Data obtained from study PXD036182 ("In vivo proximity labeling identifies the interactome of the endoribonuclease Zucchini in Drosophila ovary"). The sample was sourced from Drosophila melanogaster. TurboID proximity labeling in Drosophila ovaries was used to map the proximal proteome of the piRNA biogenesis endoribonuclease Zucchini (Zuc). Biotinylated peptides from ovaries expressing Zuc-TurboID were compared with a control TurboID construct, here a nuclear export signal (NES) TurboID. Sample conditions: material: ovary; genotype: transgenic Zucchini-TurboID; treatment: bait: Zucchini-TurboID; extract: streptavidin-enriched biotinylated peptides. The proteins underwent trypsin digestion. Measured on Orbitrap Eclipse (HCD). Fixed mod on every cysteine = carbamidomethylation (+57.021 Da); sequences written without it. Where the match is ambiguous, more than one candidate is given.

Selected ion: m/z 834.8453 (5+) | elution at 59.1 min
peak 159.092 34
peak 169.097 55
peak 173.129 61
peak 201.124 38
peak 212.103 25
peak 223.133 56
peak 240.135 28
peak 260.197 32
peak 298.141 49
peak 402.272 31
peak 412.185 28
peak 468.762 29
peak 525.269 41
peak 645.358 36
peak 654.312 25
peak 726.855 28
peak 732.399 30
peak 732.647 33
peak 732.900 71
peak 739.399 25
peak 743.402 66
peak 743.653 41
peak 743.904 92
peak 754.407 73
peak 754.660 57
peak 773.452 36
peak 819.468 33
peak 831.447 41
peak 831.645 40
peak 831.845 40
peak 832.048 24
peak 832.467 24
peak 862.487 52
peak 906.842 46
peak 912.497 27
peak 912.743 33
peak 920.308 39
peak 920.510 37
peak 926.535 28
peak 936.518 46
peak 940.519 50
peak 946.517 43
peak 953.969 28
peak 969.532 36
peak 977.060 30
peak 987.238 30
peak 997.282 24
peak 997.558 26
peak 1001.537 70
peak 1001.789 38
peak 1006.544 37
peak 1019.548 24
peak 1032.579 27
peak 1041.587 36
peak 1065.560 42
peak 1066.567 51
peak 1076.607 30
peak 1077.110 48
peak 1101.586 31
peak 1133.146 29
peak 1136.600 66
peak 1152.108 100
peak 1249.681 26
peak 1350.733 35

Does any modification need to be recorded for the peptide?
No modification to report.

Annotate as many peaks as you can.
260.197: y2 +LK, 402.272: y4 +AA, 645.358: y6 +QD, 773.452: y7 +K, 936.518: y8 +Y, 468.762: y8²⁺, 1065.560: y9 +E, 1136.600: y10 +A, 1249.681: y11 +L, 1350.733: y12 +T, 862.487: y15²⁺ +FLL, 926.535: y16²⁺ +K, 977.060: y17²⁺ +T, 1076.607: y19²⁺ +AQ, 1133.146: y20²⁺ +L, 906.842: y24³⁺, 169.097: b2 +PA, 298.141: b3 +E, 412.185: b4 +N, 525.269: b5 +L, 654.312: b6 +E, 726.855: b13²⁺, 1032.579: y18-NH3²⁺, 831.447: parent-NH3⁵⁺, 831.645: parent-NH3⁵⁺ iso1, 831.845: parent-NH3⁵⁺ iso2, 832.048: parent-NH3⁵⁺ iso3, 1066.567: y9 iso1, 1077.110: y19²⁺ iso1

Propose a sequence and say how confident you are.
PAENLEEQGLEKNPNLELAQTKFLLTLAEYKQDAALK [near certain]

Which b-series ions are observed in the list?
b2, b3, b4, b5, b6 and b13.

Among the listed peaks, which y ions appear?
y2, y4, y6, y7, y8, y9, y10, y11, y12, y15, y16, y17, y19, y20 and y24.

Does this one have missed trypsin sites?
3 skipped, after K12, K22 and K31.

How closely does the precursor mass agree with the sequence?
The m/z calculates to 834.8452, so the error is +0.1 ppm.